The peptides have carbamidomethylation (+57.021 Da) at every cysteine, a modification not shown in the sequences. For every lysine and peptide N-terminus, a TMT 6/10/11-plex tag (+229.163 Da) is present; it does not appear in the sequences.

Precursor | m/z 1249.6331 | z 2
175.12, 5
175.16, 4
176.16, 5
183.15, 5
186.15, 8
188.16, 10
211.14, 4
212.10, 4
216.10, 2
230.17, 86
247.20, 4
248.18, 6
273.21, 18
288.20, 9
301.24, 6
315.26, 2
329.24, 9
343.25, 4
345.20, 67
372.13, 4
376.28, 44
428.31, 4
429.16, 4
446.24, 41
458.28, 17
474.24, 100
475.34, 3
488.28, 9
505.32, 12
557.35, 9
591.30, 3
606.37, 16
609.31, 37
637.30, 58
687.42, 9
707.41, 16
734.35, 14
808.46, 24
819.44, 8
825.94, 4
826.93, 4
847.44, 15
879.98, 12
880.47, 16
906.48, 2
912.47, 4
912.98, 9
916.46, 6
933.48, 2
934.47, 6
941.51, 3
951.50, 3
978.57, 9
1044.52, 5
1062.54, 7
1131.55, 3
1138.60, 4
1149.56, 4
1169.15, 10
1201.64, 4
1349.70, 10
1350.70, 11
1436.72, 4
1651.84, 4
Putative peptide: N[Deamidated]EYPLSQSPNCGITTTEK (almost certain, 99%)
Mods: deamidation on N1; Theoretical neutral mass: 2497.2412 Da; Bonds covered: 15 of 17; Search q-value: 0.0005; Source protein: Titin (Ttn, A2ASS6); Residues: 7851-7868; Observed mass: 2497.252 Da; Residues whose order the peaks leave open: P9-N10, G12-I13
Assignments: 183.15: internal PL-CO, 211.14: internal PL, 212.10: internal PN, 216.10: internal SQ, 230.17: whole tag, 345.20: b1, 372.13: internal PNC, 376.28: y1, 429.16: internal PNCG, 446.24: a2, 474.24: b2, 505.32: y2, 606.37: y3, 609.31: a3, 637.30: b3, 707.41: y4, 734.35: b4, 808.46: y5, 819.44: a5, 847.44: b5, 906.48: a6, 916.46: b6-H2O, 934.47: b6, 978.57: y7, 1044.52: b7-H2O, 1062.54: b7, 1131.55: b8-H2O, 1138.60: y8, 1149.56: b8, 1349.70: y10, 1350.70: y10 isotope, 1436.72: y11

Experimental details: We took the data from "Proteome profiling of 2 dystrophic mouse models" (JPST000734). Biological source: Mus musculus. Proteins were cut into peptides with trypsin. Precursors were fragmented using HCD; instrument: Q Exactive.